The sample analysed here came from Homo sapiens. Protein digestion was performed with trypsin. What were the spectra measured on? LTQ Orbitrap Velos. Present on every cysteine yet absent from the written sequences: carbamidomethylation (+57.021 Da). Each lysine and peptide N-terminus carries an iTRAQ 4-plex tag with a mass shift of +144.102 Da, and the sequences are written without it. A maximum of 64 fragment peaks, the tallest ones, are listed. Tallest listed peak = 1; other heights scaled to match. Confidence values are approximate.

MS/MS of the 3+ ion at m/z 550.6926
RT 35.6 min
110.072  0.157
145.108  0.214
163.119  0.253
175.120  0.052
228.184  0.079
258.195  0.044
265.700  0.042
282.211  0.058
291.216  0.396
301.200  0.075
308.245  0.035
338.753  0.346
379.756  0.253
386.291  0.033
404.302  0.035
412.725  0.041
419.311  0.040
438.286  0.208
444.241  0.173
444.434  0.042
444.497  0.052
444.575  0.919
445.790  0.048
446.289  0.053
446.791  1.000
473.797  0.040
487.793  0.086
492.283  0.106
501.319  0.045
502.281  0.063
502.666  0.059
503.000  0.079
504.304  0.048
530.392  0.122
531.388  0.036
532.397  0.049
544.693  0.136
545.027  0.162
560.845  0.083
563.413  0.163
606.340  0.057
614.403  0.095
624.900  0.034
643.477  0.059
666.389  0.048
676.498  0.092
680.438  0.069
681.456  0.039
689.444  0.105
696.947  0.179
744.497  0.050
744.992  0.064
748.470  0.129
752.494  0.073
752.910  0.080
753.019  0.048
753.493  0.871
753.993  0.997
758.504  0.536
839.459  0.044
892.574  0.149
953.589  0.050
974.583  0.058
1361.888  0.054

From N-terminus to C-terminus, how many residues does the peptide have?
Number of residues: 9.

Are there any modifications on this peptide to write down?
No modification to report.

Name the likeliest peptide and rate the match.
LKIDSEIKK, 0.99

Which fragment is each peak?
446.791 -> y5(2+), 758.504 -> b4, 291.216 -> y1, 338.753 -> y3(2+), 379.756 -> b4(2+), 145.108 -> tag ion, 696.947 -> y8(2+), 563.413 -> y2, 545.027 -> prec-H2O(3+) iso1, 892.574 -> y5, 544.693 -> prec-H2O(3+), 530.392 -> b2, 676.498 -> y3, 487.793 -> b6(2+), 560.845 -> y7(2+), 680.438 -> b8(2+), 643.477 -> b3, 974.583 -> b6, 282.211 -> y2(2+), 504.304 -> y6(2+), 501.319 -> int(KID), 258.195 -> b1, 265.700 -> b2(2+), 531.388 -> b2 iso1, 386.291 -> int(KI)

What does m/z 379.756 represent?
The identity of the m/z 379.756 peak is b4(2+): the first 4 residues (LKID), charge 2+.